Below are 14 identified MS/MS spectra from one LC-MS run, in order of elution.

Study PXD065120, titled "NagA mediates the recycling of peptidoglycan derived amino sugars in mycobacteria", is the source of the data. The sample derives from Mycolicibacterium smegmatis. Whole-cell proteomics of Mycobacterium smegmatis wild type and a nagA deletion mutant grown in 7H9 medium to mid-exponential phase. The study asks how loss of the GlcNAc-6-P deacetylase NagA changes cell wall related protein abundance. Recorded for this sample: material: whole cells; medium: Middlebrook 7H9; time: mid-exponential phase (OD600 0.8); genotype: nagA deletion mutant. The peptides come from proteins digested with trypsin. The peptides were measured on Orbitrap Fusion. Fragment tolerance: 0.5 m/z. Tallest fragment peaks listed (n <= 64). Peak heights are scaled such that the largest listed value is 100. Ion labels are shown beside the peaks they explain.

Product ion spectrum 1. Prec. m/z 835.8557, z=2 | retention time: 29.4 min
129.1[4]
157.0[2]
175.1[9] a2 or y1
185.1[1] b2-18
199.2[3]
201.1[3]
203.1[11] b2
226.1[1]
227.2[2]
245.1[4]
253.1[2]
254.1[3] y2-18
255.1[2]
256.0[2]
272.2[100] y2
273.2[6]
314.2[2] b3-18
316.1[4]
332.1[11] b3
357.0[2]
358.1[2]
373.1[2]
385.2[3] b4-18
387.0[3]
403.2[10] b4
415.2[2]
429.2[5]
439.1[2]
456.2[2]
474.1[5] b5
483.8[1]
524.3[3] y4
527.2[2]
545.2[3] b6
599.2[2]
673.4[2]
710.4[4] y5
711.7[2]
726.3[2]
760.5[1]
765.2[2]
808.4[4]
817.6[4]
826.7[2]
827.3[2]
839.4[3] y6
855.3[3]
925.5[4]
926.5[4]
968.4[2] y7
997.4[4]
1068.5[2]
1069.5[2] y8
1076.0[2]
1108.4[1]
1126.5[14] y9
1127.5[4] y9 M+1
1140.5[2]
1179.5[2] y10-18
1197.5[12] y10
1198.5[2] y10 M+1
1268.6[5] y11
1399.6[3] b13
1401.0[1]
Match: SDEAAAGTEEWHDPR
Posterior probability: 99%
Intensity explained: 67%
Source protein: Beta-ketoadipyl CoA thiolase (MSMEG_5273, A0R2Y1)
Taxon: Mycolicibacterium smegmatis
Measured neutral mass: 1669.697 Da

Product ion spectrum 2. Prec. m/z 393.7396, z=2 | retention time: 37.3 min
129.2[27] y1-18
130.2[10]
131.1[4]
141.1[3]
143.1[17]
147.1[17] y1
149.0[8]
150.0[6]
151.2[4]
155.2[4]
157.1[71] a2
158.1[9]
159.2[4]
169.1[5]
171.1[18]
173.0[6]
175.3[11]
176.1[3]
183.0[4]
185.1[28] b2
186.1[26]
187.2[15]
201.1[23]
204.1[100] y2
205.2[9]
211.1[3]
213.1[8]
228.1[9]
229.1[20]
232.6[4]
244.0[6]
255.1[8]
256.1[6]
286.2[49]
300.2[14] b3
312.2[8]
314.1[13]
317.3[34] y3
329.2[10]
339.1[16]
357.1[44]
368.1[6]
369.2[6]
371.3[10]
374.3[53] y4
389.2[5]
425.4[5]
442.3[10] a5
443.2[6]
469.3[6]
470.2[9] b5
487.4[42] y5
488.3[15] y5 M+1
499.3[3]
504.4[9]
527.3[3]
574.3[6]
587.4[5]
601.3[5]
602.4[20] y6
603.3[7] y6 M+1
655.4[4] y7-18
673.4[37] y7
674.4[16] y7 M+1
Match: IADLGIGK
Posterior probability: 99%
Intensity explained: 52%
Source protein: Multifunctional 2-oxoglutarate metabolism enzyme (kgd, A0R2B1)
Taxon: Mycolicibacterium smegmatis
Measured neutral mass: 785.465 Da

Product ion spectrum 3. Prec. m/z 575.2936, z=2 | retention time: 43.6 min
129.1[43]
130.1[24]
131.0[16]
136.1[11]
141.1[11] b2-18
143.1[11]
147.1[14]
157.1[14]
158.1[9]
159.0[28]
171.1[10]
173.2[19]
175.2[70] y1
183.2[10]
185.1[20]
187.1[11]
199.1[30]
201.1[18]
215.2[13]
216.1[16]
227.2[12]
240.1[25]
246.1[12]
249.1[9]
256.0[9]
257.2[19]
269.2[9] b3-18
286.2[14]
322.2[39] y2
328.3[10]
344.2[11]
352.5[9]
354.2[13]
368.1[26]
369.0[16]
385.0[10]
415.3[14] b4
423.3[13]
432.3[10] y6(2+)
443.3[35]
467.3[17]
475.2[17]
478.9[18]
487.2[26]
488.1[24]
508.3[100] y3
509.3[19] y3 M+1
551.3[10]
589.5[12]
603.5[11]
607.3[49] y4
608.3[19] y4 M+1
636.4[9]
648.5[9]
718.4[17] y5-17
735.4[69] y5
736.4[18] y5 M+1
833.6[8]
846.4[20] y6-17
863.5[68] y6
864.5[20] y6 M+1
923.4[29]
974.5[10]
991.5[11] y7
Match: ASQQQVWFR
Posterior probability: 99%
Intensity explained: 43%
Source protein: Acyl-CoA thioesterase 2 (tesB, A0QWG9)
Taxon: Mycolicibacterium smegmatis
Measured neutral mass: 1148.573 Da

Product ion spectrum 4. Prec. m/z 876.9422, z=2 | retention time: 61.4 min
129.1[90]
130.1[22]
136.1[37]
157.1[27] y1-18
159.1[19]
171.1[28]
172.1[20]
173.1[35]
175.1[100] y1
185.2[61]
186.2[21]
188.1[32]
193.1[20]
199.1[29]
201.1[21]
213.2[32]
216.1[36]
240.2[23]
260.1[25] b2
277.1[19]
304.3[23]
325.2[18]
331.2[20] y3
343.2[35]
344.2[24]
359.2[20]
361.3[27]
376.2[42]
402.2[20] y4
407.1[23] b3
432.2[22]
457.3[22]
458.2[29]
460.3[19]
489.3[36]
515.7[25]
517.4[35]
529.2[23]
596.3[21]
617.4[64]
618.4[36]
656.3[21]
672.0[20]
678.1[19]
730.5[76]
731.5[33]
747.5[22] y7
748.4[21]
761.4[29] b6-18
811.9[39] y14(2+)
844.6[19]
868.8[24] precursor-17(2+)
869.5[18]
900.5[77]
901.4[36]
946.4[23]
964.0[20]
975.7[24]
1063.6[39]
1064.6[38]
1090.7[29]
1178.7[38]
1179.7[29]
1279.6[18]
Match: MKFEQDQVTMLAGVR
Posterior probability: 99%
Intensity explained: 17%
Source protein: Chorismate synthase (aroC, A0QWQ9)
Taxon: Mycolicibacterium smegmatis
Measured neutral mass: 1751.870 Da

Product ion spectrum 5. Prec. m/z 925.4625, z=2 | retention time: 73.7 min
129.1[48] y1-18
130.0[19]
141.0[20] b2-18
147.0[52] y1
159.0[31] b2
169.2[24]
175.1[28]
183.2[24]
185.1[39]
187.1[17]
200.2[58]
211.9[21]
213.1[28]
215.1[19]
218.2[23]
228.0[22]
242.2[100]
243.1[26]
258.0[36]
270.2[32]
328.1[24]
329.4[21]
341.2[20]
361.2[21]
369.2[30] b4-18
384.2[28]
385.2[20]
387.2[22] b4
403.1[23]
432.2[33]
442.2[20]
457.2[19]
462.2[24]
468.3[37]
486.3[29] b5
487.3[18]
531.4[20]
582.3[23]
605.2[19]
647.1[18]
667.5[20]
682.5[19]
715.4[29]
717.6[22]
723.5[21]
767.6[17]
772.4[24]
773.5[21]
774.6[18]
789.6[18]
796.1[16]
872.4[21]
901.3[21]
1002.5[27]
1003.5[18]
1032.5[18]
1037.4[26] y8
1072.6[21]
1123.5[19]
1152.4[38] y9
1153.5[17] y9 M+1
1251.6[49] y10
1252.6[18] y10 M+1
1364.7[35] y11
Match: GTLDVLVDEEEFEARK
Posterior probability: 98%
Intensity explained: 25%
Source protein: Dihydroxy-acid dehydratase (ilvD, I7FCR6)
Taxon: Mycolicibacterium smegmatis
Measured neutral mass: 1848.910 Da

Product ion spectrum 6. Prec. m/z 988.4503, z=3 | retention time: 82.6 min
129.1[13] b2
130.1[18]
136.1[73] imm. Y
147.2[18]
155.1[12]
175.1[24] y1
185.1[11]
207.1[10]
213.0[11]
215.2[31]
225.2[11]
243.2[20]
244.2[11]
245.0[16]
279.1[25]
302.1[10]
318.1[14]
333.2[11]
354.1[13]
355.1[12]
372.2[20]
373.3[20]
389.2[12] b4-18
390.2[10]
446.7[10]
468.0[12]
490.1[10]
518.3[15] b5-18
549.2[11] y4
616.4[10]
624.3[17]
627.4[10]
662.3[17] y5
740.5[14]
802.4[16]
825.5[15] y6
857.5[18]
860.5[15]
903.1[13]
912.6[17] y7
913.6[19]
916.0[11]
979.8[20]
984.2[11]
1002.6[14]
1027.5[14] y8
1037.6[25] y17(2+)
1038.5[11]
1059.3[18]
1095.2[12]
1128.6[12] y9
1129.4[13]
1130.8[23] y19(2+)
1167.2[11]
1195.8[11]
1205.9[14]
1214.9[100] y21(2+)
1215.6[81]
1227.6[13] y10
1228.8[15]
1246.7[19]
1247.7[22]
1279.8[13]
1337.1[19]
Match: GAYDEPASVAYRDPDEVTDSYLTC[Carbamidomethyl]LR
Posterior probability: 90%
Intensity explained: 33%
Source protein: proline dehydrogenase (MSMEI_4989, I7FRM7)
Taxon: Mycolicibacterium smegmatis
Measured neutral mass: 2962.329 Da

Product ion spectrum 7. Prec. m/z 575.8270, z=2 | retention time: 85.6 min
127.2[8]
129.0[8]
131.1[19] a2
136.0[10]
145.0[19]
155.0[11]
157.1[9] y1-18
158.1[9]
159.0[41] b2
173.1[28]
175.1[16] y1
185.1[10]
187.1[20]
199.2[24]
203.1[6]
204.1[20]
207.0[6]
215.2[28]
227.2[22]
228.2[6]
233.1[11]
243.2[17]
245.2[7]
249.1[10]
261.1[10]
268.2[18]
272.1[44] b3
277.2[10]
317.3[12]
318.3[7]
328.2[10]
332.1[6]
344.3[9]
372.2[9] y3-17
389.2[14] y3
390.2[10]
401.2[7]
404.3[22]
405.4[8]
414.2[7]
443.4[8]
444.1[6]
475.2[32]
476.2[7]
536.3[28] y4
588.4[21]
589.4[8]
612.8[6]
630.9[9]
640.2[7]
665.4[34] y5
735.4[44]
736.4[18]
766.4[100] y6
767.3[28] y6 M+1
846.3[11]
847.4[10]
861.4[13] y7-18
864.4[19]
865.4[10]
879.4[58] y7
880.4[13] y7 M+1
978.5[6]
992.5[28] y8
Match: SALLTEFLTR
Posterior probability: 99%
Intensity explained: 42%
Source protein: biotin--[biotin carboxyl-carrier protein] ligase (birA, I7G4Z9)
Taxon: Mycolicibacterium smegmatis
Measured neutral mass: 1149.639 Da

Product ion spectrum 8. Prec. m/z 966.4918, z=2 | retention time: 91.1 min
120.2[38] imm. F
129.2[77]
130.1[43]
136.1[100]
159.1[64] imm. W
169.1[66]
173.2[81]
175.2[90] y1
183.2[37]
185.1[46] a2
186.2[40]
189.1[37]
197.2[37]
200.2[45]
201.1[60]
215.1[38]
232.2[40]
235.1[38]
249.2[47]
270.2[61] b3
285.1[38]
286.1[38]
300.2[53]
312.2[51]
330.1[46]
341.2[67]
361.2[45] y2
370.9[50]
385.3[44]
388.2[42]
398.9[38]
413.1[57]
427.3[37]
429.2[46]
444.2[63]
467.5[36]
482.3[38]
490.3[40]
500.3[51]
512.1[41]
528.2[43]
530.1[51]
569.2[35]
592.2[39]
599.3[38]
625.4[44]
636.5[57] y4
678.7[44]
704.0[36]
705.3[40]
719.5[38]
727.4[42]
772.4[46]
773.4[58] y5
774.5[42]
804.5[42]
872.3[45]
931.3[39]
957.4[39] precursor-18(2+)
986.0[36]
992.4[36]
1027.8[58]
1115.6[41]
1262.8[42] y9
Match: VLGVSVDNEFVHFQWR
Posterior probability: 90%
Intensity explained: 18%
Source protein: Alkyl hydroperoxide reductase C (MSMEG_4891, A0R1V9)
Taxon: Mycolicibacterium smegmatis
Measured neutral mass: 1930.969 Da

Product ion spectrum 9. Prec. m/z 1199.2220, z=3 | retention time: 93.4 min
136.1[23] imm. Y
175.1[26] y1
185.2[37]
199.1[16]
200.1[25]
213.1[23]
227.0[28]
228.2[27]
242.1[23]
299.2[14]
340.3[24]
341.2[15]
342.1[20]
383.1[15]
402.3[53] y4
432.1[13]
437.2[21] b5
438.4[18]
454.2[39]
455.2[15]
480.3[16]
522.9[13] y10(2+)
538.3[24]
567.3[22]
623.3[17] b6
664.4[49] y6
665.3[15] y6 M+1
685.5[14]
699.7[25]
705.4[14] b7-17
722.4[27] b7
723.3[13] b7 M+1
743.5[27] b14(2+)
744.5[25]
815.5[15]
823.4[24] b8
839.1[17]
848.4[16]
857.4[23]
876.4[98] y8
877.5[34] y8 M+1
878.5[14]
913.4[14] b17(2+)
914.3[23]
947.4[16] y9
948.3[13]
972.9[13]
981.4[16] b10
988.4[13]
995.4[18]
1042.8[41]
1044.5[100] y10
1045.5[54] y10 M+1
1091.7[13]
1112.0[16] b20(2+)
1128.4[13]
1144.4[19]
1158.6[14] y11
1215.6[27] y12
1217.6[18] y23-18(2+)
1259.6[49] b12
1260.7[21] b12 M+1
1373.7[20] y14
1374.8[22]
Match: GGANHWVTGTYDPELNLYYAGTGNPAPDFDGAVR
Posterior probability: 99%
Intensity explained: 52%
Source protein: PQQ-dependent dehydrogenase, methanol/ethanol family (MSMEI_3638, I7GAC1)
Taxon: Mycolicibacterium smegmatis
Measured neutral mass: 3594.644 Da

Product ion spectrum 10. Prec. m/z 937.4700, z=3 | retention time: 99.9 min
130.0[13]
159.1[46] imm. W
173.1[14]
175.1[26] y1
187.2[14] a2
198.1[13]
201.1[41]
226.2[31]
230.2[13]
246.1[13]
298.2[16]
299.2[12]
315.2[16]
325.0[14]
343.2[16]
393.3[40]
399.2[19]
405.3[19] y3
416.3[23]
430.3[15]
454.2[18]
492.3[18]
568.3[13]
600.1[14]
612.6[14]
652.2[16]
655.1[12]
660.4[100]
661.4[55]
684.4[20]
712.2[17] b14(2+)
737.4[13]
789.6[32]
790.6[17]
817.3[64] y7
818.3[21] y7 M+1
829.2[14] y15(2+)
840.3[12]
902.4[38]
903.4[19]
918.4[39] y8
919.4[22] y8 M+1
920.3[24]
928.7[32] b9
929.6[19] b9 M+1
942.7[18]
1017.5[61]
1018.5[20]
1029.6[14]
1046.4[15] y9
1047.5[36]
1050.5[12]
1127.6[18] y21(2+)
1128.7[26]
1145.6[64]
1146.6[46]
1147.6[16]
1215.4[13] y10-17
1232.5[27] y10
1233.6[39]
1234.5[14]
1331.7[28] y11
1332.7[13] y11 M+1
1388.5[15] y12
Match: ITLNDGNSIPQVGLGVWQTPAEDTER
Posterior probability: 90%
Intensity explained: 29%
Source protein: Aldo-keto reductase MSMEG_2408/MSMEI_2347 (MSMEG_2408, A0QV10)
Taxon: Mycolicibacterium smegmatis
Measured neutral mass: 2809.388 Da

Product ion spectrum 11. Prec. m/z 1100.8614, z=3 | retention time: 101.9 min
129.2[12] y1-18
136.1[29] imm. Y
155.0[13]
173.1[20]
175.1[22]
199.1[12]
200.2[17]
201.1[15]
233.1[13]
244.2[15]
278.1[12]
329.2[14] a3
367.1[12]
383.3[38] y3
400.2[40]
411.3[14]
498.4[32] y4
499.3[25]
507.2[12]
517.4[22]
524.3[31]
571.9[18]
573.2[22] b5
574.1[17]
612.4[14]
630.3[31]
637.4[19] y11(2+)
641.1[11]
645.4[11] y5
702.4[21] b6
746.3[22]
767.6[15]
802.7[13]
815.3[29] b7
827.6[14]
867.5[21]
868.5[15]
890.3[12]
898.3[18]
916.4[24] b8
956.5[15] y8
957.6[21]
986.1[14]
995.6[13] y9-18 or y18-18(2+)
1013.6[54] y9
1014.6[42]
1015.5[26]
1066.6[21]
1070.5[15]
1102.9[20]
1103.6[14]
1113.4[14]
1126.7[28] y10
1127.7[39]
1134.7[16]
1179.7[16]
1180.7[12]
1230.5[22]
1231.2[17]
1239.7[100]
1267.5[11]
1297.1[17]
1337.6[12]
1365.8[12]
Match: ERATDELTFDDQSLEGGYFIGPTLFDHVK
Posterior probability: 90%
Intensity explained: 27%
Source protein: methylmalonate-semialdehyde dehydrogenase (CoA acylating) (mmsA, I7F8Q0)
Taxon: Mycolicibacterium smegmatis
Measured neutral mass: 3299.562 Da

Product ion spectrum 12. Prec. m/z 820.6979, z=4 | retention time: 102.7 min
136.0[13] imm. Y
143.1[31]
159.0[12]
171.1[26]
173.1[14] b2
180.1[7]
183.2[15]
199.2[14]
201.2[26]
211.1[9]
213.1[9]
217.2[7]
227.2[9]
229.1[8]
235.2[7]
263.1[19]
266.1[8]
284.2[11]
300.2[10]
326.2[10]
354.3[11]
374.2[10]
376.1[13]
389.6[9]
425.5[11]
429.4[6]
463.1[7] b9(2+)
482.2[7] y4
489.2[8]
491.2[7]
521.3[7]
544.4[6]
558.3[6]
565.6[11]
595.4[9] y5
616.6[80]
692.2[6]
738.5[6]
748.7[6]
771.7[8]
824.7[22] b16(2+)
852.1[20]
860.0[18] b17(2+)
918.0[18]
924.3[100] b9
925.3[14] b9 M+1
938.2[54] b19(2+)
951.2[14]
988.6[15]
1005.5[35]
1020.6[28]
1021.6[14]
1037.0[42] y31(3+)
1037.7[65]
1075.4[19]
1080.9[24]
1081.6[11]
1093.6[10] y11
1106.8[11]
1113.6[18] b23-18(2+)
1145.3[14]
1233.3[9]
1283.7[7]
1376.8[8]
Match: TALATLDHTRPTIGAQAVGIAQGALDAAIAYTK
Posterior probability: 90%
Intensity explained: 30%
Source protein: Probable acyl-CoA dehydrogenase fadE25 (MSMEG_1821, A0QTF4)
Taxon: Mycolicibacterium smegmatis
Measured neutral mass: 3278.762 Da

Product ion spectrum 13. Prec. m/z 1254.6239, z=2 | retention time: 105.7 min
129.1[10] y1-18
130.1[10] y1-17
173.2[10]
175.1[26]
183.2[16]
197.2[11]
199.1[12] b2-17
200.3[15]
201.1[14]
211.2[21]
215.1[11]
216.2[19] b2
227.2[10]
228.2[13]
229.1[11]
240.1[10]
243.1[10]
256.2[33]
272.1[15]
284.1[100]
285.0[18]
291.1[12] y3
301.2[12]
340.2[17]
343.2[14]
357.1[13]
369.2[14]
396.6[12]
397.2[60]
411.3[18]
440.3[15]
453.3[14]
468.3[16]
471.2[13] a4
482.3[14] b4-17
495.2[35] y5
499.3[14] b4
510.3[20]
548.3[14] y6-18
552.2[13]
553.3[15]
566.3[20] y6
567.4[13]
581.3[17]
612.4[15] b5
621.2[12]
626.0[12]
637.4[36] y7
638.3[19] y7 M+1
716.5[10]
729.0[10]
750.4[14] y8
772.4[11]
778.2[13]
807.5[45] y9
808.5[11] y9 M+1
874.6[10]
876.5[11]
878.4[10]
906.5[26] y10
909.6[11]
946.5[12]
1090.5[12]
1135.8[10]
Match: SQPWILAYEDANVDVGLAAGFSGK
Posterior probability: 90%
Intensity explained: 31%
Source protein: Malate synthase G (glcB, I7FMS9)
Taxon: Mycolicibacterium smegmatis
Measured neutral mass: 2507.233 Da

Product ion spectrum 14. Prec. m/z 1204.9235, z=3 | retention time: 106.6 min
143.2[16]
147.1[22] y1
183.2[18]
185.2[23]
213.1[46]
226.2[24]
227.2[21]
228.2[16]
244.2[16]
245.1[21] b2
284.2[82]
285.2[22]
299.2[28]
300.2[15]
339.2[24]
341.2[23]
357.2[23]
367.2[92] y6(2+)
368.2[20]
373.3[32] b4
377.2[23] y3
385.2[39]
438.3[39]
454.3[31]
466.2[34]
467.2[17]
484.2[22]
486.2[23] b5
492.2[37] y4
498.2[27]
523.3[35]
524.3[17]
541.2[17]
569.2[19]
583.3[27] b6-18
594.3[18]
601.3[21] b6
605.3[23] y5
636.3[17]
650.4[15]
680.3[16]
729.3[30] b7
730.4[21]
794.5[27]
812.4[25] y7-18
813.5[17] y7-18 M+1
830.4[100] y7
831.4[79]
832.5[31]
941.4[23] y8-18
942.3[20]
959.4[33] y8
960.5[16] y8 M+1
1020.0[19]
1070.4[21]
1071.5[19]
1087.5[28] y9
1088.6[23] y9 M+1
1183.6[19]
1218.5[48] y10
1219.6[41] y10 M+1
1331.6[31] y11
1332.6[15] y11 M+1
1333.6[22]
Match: IMAGLDQPNNGDAFLAPDATVGILMQEPQLDETK
Posterior probability: 90%
Intensity explained: 41%
Source protein: Energy-dependent translational throttle protein EttA (ettA, I7FI28)
Taxon: Mycolicibacterium smegmatis
Measured neutral mass: 3611.749 Da